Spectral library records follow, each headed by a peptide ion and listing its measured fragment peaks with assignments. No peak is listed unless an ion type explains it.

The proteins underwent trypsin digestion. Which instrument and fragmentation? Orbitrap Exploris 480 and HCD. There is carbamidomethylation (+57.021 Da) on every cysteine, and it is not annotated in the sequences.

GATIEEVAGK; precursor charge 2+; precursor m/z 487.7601
129.07 19.7 b2
129.10 100.0 y1-H2O
130.09 34.7 y1-NH3
147.11 69.6 y1
186.12 7.8 y2-H2O
204.13 20.1 y2
212.10 11.4 b3-H2O
228.13 19.6 internal VAG
230.11 11.7 b3
258.14 43.5 y3-NH3
275.17 18.9 y3
374.24 7.5 y4
503.28 14.5 y5
632.32 37.2 y6
745.41 14.1 y7
Reliability: firm, 99%

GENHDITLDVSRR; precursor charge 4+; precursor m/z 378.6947
110.07 76.8 immonium H
112.09 20.7 immonium R-NH3
158.09 14.6 y1-NH3
159.08 36.3 a2
175.12 100.0 y1
259.16 76.1 y4²⁺
316.67 28.9 y5²⁺
373.22 39.5 y6²⁺
404.55 16.6 y10³⁺
418.25 19.1 y3
423.74 39.3 y7²⁺
480.29 18.7 y8²⁺
537.80 25.0 y9²⁺
Reliability: firm, 99%

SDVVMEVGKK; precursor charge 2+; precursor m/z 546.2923
129.10 100.0 y1-H2O
130.09 25.7 y1-NH3
147.11 43.7 y1
175.07 8.4 a2
203.07 23.5 b2
302.13 21.1 b3
431.30 7.8 y4
691.38 25.5 y6
790.44 28.1 y7
889.51 7.4 y8
Reliability: firm, 98%

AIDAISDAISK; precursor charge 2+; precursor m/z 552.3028
129.10 36.0 y1-H2O
130.09 7.3 y1-NH3
147.11 12.0 y1
157.13 100.0 a2
159.08 5.3 internal DA-CO
173.13 6.7 internal IS-CO
183.11 4.2 internal IS-H2O
185.13 26.8 b2
187.07 6.2 internal DA
201.12 13.8 internal IS
216.13 4.1 y2-H2O
229.12 9.6 internal ID
234.14 16.1 y2
274.10 9.4 internal SDA
300.15 28.7 b3
347.23 6.0 y3
371.19 7.0 b4
387.19 10.8 internal DAIS
418.27 9.0 y4
533.29 4.0 y5
620.32 25.1 y6
733.41 11.8 y7
804.44 11.5 y8
901.45 4.4 y9-H2O
919.47 35.0 y9
Reliability: firm, 99%